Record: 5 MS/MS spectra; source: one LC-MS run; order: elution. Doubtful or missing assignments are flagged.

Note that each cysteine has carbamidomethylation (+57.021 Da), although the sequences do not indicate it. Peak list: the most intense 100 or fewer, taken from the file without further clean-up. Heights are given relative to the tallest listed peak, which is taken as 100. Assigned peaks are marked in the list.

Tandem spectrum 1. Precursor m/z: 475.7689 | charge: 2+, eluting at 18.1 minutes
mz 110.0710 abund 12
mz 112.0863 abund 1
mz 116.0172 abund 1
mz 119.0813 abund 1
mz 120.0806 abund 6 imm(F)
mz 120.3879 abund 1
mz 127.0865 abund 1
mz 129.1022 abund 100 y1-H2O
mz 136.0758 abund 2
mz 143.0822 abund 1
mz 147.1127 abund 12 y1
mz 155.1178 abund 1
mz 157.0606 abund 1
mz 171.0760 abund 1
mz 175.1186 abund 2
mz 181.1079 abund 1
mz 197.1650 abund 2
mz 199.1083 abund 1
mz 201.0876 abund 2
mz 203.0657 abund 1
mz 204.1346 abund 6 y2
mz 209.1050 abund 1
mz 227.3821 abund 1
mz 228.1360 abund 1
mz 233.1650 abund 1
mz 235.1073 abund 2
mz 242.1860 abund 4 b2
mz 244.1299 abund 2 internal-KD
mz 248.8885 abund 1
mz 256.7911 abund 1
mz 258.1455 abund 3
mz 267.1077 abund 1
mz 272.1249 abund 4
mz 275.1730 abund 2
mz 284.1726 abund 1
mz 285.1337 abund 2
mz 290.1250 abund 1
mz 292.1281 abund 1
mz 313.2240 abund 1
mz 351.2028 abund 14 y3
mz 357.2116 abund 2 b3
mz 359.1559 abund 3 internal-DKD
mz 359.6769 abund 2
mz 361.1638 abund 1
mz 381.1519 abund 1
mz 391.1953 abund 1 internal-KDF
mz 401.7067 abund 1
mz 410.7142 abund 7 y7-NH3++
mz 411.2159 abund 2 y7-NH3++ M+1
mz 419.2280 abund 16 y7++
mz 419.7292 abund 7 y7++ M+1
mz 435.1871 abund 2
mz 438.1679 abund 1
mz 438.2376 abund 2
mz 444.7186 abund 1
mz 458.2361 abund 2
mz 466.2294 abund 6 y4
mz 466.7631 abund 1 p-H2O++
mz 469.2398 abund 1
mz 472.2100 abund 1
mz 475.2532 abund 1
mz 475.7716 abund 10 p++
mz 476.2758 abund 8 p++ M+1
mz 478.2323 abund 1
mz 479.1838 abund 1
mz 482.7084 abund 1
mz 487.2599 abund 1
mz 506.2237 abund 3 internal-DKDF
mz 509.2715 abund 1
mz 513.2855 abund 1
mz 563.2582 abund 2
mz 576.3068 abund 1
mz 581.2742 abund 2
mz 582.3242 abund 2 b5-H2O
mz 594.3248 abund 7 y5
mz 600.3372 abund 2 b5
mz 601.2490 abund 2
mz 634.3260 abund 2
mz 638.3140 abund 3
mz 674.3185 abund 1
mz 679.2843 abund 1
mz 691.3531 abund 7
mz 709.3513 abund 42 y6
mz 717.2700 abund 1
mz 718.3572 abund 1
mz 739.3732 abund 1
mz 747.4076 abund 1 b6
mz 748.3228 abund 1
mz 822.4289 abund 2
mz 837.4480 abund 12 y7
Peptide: LKDKDFGK
Match probability: 0.99
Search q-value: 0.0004; Order taken from the database: none

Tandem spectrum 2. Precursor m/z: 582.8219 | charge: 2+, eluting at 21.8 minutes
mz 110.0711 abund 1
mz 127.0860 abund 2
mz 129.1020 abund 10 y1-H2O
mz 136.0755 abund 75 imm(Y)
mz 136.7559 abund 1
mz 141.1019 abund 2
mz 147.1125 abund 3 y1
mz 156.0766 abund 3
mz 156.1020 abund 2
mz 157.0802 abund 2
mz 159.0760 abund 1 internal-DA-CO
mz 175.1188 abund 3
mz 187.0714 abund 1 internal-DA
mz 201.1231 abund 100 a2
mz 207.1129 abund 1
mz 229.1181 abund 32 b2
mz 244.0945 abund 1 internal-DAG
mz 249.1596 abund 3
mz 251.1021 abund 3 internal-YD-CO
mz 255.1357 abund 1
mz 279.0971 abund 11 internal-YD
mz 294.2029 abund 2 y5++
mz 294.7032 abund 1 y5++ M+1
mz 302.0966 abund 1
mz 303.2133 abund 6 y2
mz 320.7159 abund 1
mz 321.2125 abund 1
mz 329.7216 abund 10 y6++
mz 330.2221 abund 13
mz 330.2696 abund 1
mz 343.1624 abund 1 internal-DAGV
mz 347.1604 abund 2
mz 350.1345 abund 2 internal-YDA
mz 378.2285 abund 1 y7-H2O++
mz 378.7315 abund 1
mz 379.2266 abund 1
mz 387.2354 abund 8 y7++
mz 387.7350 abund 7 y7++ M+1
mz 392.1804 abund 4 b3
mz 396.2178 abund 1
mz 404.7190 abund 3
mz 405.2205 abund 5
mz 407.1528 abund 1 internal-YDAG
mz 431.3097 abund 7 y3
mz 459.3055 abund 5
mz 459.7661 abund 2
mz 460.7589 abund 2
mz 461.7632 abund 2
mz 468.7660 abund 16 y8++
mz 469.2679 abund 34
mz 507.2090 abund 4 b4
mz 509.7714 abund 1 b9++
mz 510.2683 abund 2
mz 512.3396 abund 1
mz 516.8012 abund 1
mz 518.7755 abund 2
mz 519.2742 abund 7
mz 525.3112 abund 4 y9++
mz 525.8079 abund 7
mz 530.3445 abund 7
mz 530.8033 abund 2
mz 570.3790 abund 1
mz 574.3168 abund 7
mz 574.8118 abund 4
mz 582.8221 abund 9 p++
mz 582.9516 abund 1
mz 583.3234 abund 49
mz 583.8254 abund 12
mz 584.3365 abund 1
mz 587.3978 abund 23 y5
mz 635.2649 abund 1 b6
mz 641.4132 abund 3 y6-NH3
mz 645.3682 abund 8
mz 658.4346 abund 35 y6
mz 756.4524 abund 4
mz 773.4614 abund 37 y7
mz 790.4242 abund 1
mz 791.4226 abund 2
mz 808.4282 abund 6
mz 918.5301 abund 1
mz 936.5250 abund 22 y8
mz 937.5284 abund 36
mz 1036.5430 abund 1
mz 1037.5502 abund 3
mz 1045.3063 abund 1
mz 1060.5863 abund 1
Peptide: DLYDAGVKRK
Match probability: 0.99
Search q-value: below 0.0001; Order taken from the database: none

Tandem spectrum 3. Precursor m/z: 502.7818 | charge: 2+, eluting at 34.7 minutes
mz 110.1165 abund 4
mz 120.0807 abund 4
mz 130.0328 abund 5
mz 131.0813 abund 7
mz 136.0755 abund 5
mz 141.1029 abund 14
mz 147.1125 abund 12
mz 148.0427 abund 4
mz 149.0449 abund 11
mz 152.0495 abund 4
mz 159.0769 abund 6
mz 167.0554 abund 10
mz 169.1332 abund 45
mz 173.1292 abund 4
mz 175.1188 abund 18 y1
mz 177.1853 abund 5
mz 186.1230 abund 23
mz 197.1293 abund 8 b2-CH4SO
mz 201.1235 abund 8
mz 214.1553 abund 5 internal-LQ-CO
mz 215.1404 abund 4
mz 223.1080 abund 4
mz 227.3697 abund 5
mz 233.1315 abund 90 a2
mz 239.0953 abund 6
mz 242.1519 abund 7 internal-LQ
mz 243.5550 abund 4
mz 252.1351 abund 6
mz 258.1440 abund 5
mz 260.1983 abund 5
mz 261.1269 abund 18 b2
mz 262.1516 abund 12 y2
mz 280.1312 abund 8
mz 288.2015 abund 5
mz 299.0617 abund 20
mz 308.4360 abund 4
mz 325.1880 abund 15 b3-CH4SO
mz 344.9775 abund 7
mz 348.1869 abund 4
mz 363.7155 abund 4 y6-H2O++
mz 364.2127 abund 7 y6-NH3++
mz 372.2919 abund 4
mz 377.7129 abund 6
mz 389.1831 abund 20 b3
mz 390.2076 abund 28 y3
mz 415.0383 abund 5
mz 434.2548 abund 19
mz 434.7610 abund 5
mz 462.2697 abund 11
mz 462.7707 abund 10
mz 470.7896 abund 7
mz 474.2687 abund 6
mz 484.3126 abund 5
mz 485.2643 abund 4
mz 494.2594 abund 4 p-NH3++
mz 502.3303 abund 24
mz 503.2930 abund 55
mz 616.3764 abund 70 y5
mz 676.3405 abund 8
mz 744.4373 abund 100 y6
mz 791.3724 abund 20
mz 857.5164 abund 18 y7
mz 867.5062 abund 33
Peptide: M(+15.99)LQLIQSR
Match probability: 0.99
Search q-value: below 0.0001; Order taken from the database: none

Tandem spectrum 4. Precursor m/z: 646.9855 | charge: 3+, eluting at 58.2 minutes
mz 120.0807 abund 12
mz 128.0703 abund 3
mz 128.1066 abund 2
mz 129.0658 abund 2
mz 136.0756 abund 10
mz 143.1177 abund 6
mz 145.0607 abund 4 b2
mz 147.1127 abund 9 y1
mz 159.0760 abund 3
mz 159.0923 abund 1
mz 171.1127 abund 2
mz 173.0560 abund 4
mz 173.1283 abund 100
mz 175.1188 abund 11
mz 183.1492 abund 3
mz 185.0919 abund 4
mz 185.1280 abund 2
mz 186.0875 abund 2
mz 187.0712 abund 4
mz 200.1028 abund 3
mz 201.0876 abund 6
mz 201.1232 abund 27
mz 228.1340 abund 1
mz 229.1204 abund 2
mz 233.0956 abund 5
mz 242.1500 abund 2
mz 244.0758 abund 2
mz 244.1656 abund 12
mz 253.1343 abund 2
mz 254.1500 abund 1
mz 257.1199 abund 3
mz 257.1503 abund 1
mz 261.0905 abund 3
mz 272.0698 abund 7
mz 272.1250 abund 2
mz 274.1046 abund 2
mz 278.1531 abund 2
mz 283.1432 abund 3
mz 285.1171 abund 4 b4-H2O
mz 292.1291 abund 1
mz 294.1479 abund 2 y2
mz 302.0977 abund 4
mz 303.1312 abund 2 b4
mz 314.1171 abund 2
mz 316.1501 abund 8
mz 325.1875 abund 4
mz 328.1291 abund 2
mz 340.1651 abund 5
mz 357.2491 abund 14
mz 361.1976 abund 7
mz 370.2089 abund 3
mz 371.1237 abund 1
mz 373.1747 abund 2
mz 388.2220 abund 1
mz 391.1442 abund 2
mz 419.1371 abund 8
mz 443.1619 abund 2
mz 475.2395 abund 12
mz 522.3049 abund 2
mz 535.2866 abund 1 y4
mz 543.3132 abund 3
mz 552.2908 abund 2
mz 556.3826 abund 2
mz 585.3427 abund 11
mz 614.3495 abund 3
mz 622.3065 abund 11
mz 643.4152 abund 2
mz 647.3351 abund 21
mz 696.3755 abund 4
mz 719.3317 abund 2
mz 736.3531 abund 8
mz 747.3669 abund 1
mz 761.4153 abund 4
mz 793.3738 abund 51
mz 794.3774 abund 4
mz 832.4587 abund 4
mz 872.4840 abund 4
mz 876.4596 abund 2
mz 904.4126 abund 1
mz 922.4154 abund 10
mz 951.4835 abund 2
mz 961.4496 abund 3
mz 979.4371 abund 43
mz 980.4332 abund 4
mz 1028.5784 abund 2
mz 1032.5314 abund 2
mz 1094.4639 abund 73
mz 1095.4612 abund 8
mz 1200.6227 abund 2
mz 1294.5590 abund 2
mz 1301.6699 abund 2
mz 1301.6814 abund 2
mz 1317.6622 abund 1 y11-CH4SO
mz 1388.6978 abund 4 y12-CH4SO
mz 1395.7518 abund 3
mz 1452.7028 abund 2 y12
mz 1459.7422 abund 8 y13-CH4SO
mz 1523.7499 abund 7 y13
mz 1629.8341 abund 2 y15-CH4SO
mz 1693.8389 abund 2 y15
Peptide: SGTGIAAM(+15.99)SVMRPEQIM(+15.99)K
Match probability: 0.45
Competing matches: SGTGIAAMSVM(+15.99)RPEQIM(+15.99)K, probability 0.35; SGTGIAAM(+15.99)SVM(+15.99)RPEQIMK, probability 0.10
Same sequence; the site is what is uncertain.
Likely interfering peptide: SLDGEGNFNWR, charge 2, m/z 647.79; its peaks: y1 175.1188, b2 201.1232, b3 316.1501, y2 361.1976, b4 373.1747, y3 475.2395, y4 622.3065, y5 736.3531, y6 793.3738, y7 922.4154, y8 979.4371, y9 1094.4639

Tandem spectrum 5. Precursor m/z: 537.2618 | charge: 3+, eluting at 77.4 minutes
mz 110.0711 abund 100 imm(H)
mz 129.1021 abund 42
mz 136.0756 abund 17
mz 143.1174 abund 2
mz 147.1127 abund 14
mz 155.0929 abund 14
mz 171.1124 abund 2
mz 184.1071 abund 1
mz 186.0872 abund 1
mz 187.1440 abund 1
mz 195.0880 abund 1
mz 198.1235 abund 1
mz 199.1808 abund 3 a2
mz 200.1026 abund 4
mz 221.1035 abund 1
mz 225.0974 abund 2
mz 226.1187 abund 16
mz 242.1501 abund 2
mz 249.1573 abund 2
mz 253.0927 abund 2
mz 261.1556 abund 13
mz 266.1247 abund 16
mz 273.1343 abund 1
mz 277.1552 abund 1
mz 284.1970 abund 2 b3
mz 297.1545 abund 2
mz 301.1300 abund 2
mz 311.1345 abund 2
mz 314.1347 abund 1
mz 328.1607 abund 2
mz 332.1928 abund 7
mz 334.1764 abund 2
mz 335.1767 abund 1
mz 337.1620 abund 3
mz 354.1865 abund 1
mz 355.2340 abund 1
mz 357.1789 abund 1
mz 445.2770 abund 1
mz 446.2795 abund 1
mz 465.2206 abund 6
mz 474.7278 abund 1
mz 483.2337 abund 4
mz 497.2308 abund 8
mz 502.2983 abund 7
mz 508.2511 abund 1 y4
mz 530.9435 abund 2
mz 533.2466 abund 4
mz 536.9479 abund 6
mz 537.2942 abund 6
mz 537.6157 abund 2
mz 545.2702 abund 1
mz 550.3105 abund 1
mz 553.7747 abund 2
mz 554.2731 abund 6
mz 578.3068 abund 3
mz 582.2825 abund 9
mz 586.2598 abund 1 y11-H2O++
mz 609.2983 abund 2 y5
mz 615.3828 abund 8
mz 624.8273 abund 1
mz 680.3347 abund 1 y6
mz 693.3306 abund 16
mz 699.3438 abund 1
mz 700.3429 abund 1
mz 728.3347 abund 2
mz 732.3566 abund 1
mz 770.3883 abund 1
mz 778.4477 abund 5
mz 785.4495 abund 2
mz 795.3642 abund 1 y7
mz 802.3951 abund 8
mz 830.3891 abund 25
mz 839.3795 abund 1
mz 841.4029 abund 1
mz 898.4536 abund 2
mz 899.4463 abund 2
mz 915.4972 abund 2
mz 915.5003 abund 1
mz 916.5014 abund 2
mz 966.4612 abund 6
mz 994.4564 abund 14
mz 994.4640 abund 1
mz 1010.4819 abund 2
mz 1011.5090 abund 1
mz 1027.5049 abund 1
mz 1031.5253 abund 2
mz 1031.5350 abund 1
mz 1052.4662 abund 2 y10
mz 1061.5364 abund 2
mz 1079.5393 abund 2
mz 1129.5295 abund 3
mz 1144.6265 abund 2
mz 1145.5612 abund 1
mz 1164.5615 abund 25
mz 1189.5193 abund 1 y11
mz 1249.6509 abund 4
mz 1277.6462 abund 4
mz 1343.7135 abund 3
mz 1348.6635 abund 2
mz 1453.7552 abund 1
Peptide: LIGHHGAEDATDAFR
Match probability: 0.99
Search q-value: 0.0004; Order taken from the database: L1-G3, G6-E8, D12-R15
Likely interfering peptide: HQAQIDHYLGLANK, charge 3, m/z 536.61; its peaks: y1 147.1127, y2 261.1556, b2 266.1247, y3 332.1928, b3 337.1620, y4 445.2770, b4 465.2206, y5 502.2983, b5 578.3068, y6 615.3828, b6 693.3306, y7 778.4477, b7 830.3891, y8 915.5003

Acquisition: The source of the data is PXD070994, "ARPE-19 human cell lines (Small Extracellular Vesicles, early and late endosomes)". Species of origin: Homo sapiens. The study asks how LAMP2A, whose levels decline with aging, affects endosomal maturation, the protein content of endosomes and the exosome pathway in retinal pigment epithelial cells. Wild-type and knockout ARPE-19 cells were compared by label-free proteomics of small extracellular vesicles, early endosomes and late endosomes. Fractions in SDS/DTT were cleaned with 8 M urea on filter columns, reduced and alkylated, then trypsin-digested overnight. Nano-LC on in-house C18 columns with a 113 min gradient, positive-mode top-15 DDA HCD on an Orbitrap; label-free. Peptides were produced with trypsin as the protease. MS instrument: Q Exactive HF.